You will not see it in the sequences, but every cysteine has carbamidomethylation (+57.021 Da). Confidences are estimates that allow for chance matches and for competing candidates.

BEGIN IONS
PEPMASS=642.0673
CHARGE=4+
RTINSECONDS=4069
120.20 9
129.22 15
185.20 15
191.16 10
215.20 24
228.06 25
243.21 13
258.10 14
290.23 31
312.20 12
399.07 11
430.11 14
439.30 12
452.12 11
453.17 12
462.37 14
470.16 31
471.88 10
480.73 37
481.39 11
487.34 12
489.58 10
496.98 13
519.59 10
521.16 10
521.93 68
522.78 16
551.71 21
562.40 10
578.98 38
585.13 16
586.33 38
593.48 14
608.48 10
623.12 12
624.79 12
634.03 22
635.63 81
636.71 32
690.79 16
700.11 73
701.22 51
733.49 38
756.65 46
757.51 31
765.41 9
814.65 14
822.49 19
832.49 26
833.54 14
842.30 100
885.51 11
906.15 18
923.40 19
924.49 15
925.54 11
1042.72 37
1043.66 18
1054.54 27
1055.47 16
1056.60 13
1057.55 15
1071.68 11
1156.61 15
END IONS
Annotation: imm(F) (120.20), a2+ (191.16), y2+ (290.23), b8++ or a4+ (462.37), y9++ (521.93), y10++ (578.98), y11++ (635.63), y12++ (700.11), y6+ (733.49), y13++ (756.65), b6+ (765.41), b7+ (822.49), y7+ (832.49), y7+ isotope (833.54), b8+ (923.40), y9+ (1042.72), y9+ isotope (1043.66), b9+ (1054.54), b9+ isotope (1055.47), y10+ (1156.61)
Peptide matches:
1. AFRDCDGTMLEINPLVVTKDDR (confidence 99%)
Molecular formula: C108H177N31O37S2; Precursor mass error: +1.5 ppm; Matched intensity: 42%; Cleavages seen: 11 of 21; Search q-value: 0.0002; Source protein: Succinate--CoA ligase [ADP-forming] subunit beta (mtkA, A0A1S1P402); Precursor neutral mass: 2564.240 Da; Residues the ladder does not order: A1-D6, P14-L15, V17-D20, D21-R22

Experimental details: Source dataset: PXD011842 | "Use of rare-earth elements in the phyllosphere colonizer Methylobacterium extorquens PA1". Taxonomy: Methylorubrum extorquens PA1. Recorded for this sample: strain: PA1; material: bacterial cells; setting: in planta (Arabidopsis thaliana phyllosphere). Proteins were cut into peptides with trypsin. Recorded with HCD fragmentation (instrument: Orbitrap Fusion). Fragments were measured at unit resolution, so match them within 0.5 m/z.